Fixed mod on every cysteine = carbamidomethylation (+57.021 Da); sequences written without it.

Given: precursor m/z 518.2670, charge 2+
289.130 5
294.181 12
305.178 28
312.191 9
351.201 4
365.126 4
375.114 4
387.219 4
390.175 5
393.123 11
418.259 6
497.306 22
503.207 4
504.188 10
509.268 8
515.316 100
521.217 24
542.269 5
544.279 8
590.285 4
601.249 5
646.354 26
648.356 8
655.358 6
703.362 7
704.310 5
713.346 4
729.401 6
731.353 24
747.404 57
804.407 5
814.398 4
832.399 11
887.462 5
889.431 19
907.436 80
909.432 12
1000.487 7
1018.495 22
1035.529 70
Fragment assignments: 305.178 (y3); 418.259 (y4); 515.316 (y5); 646.354 (y6); 747.404 (y7); 907.436 (y8); 289.130 (b2); 390.175 (b3); 521.217 (b4); 731.353 (b6); 832.399 (b7); 889.431 (b8); 497.306 (y5-H2O); 729.401 (y7-H2O); 503.207 (b4-H2O); 504.188 (b4-NH3); 601.249 (b5-NH3); 713.346 (b6-H2O); 814.398 (b7-H2O); 703.362 (a6); 804.407 (a7); 509.268 (prec-H2O++); 1035.529 (prec); 294.181 (int. PLT-H2O); 312.191 (int. PLT); 375.114 (int. CTM-H2O); 393.123 (int. CTM)
Call: KCTMPLTGK (prob. 0.99)
Modifications: only the fixed ones; Formula: C43H78N12O13S2; Calculated monoisotopic mass: 1034.5253 Da; Explained intensity: 86%; Bond coverage: 8 of 8; Order not shown by the fragments: none

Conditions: The sample derives from Mus musculus. The sample: material: sperm from caudal epididymis; time: 8 weeks old; multiplexed genotypes: Tmem232 knockout and wild type. The peptides come from proteins digested with trypsin. Recorded on timsTOF Pro. Where isotope peaks gave a fragment's charge, it was converted to its singly charged m/z.